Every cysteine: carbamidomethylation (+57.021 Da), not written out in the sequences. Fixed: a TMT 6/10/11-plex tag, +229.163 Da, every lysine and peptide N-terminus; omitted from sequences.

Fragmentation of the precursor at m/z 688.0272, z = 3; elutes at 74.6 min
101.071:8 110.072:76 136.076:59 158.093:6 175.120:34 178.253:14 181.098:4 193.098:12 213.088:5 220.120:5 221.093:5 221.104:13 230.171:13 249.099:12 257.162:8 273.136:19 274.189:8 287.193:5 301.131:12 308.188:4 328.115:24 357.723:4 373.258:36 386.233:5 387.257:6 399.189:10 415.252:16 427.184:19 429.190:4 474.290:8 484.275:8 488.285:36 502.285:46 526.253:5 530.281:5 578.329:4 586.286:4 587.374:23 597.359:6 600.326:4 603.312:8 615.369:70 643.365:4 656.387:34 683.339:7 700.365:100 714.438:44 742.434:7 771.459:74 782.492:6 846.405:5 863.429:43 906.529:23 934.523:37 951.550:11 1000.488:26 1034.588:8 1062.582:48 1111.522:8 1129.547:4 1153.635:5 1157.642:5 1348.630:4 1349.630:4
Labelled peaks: 101.071 (imm(Q)) | 110.072 (imm(H)) | 136.076 (imm(Y)) | 158.093 (y1-NH3) | 175.120 (y1) | 193.098 (internal GY-CO) | 213.088 (internal PD) | 221.093 (internal GY) | 230.171 (whole tag) | 257.162 (y2-NH3) | 273.136 (internal HY-CO) | 274.189 (y2) | 287.193 (b1) | 301.131 (internal HY) | 328.115 (internal PDD) | 373.258 (y3) | 387.257 (a2) | 415.252 (b2) | 427.184 (internal PDDV) | 429.190 (internal YQH) | 474.290 (a3) | 484.275 (b3-H2O) | 488.285 (y4) | 502.285 (b3) | 526.253 (internal PDDVV) | 586.286 (y5-NH3) | 587.374 (a4) | 597.359 (b4-H2O) | 600.326 (b9++) | 603.312 (y5) | 615.369 (b4) | 683.339 (y6-NH3) | 700.365 (y6) | 714.438 (b5) | 771.459 (b6) | 846.405 (y7-NH3) | 863.429 (y7) | 906.529 (a7) | 934.523 (b7) | 1000.488 (y8) | 1034.588 (a8) | 1062.582 (b8) | 1111.522 (y9-NH3) | 1348.630 (y11) | 1349.630 (y11 isotope)
Proposed peptide: GQSLVGYQHYPDDVVR
Match probability: 0.99
Mods: only the fixed ones; Elemental formula: C89[13C]4H141N24[15N]O28; Monoisotopic mass: 2061.0482 Da; Precursor mass error: +5.6 ppm; Bond coverage: 15 of 15; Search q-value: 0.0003; Protein match: Acetyl-CoA carboxylase, biotin carboxyl carrier protein (Dhaf_3508, B8FQ65); Residues: 84-99; Protein's organism: Desulfitobacterium hafniense; Neutral mass: 2061.060 Da

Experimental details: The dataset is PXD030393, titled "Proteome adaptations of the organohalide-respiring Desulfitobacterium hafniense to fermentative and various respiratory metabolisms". Material from Desulfitobacterium hafniense DCB-2 was analysed. Cell pellets sonicated, SDS-solubilised, FASP digestion with Lys-C/trypsin, TMT10plex labelling, pooled, OFF-Gel fractionation into 12 fractions; nano RP C18 LC on Orbitrap Fusion Lumos, top-speed DDA with HCD. Sample conditions: strain: DCB-2; material: cells; extract: OFF-Gel peptide fraction; fraction: 03. Digestion protease: trypsin. Which instrument and fragmentation? Orbitrap Fusion Lumos and HCD.